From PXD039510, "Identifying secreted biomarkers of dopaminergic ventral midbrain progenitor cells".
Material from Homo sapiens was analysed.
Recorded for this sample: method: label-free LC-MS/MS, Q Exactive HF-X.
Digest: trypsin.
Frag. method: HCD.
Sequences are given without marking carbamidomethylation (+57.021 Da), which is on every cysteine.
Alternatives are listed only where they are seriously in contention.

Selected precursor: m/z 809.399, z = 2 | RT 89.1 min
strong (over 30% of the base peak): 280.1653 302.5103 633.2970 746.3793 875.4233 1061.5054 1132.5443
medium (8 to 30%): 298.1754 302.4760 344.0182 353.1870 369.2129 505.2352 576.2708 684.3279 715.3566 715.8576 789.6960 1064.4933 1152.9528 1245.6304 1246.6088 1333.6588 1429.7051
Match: STPSLAWEIGAENSR 99%
Mods: none; Molecular formula: C69H108N20O25; Matched intensity: 80%; Backbone bonds with an ion: 9 of 14; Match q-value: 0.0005; Species: Homo sapiens; Order taken from the database: S1-T2, P3-S4, E12-R15
Identified fragments:
| m/z | ion |
|---|---|
| 280.17 | int. PSL-H2O |
| 298.18 | int. PSL |
| 369.21 | int. PSLA |
| 505.24 | y4 |
| 576.27 | y5 |
| 633.30 | y6 |
| 715.36 | y13++ |
| 715.86 | y13++ 13C |
| 746.38 | y7 |
| 875.42 | y8 |
| 1061.51 | y9 |
| 1132.54 | y10 |
| 1245.63 | y11 |
| 1429.71 | y13 |